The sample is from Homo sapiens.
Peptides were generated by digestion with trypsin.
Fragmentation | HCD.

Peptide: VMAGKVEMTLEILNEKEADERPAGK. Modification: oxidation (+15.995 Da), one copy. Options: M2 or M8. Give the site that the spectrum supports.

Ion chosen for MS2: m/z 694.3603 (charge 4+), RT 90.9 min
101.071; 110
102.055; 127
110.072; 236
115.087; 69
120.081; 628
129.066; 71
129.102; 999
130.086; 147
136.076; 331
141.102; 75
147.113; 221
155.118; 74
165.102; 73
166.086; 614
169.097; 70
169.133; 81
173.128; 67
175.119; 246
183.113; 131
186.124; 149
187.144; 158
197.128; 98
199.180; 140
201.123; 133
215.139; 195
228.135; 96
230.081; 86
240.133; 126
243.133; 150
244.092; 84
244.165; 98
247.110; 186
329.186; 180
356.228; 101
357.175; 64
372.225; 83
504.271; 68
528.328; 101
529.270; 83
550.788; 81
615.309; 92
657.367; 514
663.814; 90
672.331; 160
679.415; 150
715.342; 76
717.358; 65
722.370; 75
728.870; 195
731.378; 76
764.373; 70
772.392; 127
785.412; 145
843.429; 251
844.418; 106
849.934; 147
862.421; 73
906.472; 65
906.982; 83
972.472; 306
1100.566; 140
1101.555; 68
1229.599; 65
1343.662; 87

With the modification at M2, the peptide reads VM[+15.9949]AGKVEMTLEILNEKEADERPAGK. On the basis of b2+ at 247.110 and b7+ at 731.378, the site that fits is M2, not M8.

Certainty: 99%
Explained peaks: 102.055 is immonium E; 129.102 is y1-H2O+; 130.086 is y1-NH3+; 147.113 is y1+; 183.113 is b2-CH4SO+; 186.124 is y2-H2O+; 243.133 is b5-H2O++; 247.110 is b2+; 329.186 is y6++; 356.228 is int. AGKV; 357.175 is int. LNE; 372.225 is y4+; 528.328 is y5+; 550.788 is y10++; 615.309 is y11++; 657.367 is y6+; 663.814 is y12-NH3++; 672.331 is y12++; 728.870 is y13++; 731.378 is b7+; 772.392 is y7+; 785.412 is y14++; 843.429 is y8+; 849.934 is y15++; 862.421 is b8+; 906.472 is y16++; 972.472 is y9+; 1100.566 is y10+; 1229.599 is y11+; 1343.662 is y12+